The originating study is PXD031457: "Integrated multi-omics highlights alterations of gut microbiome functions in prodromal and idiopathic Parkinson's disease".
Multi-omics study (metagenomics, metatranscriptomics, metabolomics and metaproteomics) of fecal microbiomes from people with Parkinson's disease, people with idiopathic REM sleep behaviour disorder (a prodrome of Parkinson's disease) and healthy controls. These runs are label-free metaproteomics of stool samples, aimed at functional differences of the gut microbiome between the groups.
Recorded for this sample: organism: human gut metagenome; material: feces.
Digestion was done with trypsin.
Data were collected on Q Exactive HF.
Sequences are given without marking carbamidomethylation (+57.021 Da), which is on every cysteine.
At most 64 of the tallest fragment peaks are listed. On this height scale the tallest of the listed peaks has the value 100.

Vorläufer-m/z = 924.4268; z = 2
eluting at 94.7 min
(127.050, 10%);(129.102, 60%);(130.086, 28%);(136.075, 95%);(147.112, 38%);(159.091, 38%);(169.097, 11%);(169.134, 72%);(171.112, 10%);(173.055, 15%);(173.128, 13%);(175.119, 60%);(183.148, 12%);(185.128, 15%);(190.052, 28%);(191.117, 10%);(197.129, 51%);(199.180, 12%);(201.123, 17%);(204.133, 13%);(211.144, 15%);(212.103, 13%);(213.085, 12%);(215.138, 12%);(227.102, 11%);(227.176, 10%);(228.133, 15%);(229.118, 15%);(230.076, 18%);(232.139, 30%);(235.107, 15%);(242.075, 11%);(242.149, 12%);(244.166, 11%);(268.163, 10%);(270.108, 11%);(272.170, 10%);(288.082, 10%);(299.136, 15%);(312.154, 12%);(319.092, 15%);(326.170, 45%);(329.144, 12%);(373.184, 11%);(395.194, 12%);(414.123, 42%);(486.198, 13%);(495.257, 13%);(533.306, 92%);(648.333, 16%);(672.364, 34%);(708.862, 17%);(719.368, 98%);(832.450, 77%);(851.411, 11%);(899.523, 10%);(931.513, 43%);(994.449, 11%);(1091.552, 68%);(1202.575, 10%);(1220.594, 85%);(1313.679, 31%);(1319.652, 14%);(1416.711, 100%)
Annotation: 175.119 = y(1), 232.139 = y(2), 533.306 = y(5), 648.333 = y(6), 719.368 = y(7), 832.450 = y(8), 931.513 = y(9), 1091.552 = y(10), 1220.594 = y(11), 1319.652 = y(12), 1416.711 = y(13), 708.862 = y(13) 2+, 173.055 = b(2), 288.082 = b(3), 1202.575 = y(11)-H2O, 414.123 = b(5)-H2O, 169.134 = int(PV-CO), 171.112 = int(IG), 185.128 = int(IA), 197.129 = int(PV), 201.123 = int(VE-CO), 215.138 = int(TI), 229.118 = int(VE), 230.076 = int(GDG), 326.170 = int(PVE), 486.198 = int(PVEC)
Plausible peptides: {"N[Deamidated]GDGSPVECVIADSTIGR": "95%"}
PTMs: deamidation on N1; Share of listed intensity explained: 60%; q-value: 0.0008; Measured neutral mass: 1846.839 Da